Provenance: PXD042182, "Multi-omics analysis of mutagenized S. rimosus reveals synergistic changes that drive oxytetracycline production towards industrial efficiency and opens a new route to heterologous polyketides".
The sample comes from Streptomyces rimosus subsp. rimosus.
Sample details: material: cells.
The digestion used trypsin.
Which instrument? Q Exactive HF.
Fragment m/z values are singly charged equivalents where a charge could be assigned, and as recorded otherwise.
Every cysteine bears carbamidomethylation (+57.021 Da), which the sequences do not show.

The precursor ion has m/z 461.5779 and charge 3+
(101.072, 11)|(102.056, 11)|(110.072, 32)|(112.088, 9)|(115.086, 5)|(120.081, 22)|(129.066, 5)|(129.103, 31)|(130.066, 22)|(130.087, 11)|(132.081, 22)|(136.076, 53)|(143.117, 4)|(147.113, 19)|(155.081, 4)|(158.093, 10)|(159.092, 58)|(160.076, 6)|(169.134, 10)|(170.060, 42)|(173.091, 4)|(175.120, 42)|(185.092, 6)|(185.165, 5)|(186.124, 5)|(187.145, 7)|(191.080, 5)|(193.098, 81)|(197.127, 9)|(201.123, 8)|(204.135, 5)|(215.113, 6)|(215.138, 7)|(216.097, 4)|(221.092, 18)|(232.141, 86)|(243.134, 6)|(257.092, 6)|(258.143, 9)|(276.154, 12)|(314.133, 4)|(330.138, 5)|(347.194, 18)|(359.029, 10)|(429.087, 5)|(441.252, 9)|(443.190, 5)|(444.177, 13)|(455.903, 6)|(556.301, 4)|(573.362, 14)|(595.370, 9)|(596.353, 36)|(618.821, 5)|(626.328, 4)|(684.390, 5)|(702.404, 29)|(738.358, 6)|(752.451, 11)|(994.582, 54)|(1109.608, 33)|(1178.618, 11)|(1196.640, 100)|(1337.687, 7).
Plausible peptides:
- WSDLERPPLNR (99%)
PTMs: none
Theoretical neutral mass: 1381.7102 Da
Share of listed intensity explained: 34%
Bonds covered: 7 of 10
From protein: biotin--[biotin carboxyl-carrier protein] ligase (birA3, A0ABY3Z4K1)
Location: 22-32
Taxon: Streptomyces rimosus
Measured neutral mass: 1381.712 Da
Peak assignments:
(101.072, 11) = n/a|(102.056, 11) = immonium E|(110.072, 32) = n/a|(112.088, 9) = immonium R-NH3|(115.086, 5) = n/a|(120.081, 22) = n/a|(129.066, 5) = n/a|(129.103, 31) = n/a|(130.066, 22) = n/a|(130.087, 11) = n/a|(132.081, 22) = n/a|(136.076, 53) = n/a|(143.117, 4) = n/a|(147.113, 19) = n/a|(155.081, 4) = n/a|(158.093, 10) = y1-NH3|(159.092, 58) = immonium W|(160.076, 6) = n/a|(169.134, 10) = n/a|(170.060, 42) = n/a|(173.091, 4) = n/a|(175.120, 42) = y1|(185.092, 6) = n/a|(185.165, 5) = n/a|(186.124, 5) = n/a|(187.145, 7) = n/a|(191.080, 5) = n/a|(193.098, 81) = n/a|(197.127, 9) = n/a|(201.123, 8) = n/a|(204.135, 5) = n/a|(215.113, 6) = n/a|(215.138, 7) = n/a|(216.097, 4) = n/a|(221.092, 18) = n/a|(232.141, 86) = n/a|(243.134, 6) = n/a|(257.092, 6) = n/a|(258.143, 9) = n/a|(276.154, 12) = n/a|(314.133, 4) = n/a|(330.138, 5) = n/a|(347.194, 18) = n/a|(359.029, 10) = n/a|(429.087, 5) = n/a|(441.252, 9) = y7^2|(443.190, 5) = n/a|(444.177, 13) = n/a|(455.903, 6) = precursor-NH3^3|(556.301, 4) = n/a|(573.362, 14) = n/a|(595.370, 9) = n/a|(596.353, 36) = y5|(618.821, 5) = n/a|(626.328, 4) = n/a|(684.390, 5) = n/a|(702.404, 29) = n/a|(738.358, 6) = n/a|(752.451, 11) = y6|(994.582, 54) = y8|(1109.608, 33) = y9|(1178.618, 11) = n/a|(1196.640, 100) = y10|(1337.687, 7) = n/a.